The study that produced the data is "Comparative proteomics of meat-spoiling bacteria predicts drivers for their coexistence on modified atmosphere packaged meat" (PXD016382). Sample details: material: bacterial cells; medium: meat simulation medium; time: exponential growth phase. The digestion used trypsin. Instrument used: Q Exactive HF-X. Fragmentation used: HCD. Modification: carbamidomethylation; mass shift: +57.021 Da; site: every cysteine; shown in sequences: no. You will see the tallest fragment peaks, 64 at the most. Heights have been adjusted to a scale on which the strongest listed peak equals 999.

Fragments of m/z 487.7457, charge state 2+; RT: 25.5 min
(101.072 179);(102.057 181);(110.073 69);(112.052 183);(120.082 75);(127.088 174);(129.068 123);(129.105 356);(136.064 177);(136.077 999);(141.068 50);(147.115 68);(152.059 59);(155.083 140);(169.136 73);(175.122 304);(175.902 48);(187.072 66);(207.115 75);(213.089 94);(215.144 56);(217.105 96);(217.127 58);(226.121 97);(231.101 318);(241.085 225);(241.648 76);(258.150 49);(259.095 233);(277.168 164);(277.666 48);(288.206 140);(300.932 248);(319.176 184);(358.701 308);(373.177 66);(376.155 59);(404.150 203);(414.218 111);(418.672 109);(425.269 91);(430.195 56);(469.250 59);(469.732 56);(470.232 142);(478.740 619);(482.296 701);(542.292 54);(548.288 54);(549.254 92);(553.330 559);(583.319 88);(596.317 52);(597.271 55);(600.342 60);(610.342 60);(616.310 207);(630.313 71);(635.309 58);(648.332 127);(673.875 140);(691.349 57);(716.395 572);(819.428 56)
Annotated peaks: {"y1": 175.122, "y2": 288.206, "y3": 425.269, "y4": 482.296, "y4++": 241.648, "y5": 553.330, "y5++": 277.168, "y6": 716.395, "y6++": 358.701, "b2": 259.095, "y7-H2O++": 414.218, "b2-H2O": 241.085, "b3-H2O": 404.150, "a1": 102.057, "a2": 231.101, "prec-H2O++": 478.740, "int AG-CO": 101.072, "int AG": 129.068, "Imm-H": 110.073, "Imm-Y": 136.077}
Sequences that fit:
1. EEYAGHIR, 0.99
PTMs: none; Monoisotopic mass: 973.4617 Da; Mass error: +15.5 ppm; Bond coverage: 6 of 7; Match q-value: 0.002; Protein match: Valine--tRNA ligase (valS, A0A291C1F8); Residues: 125-132; Organism: Brochothrix thermosphacta; Precursor neutral mass: 973.477 Da; Order taken from the database: none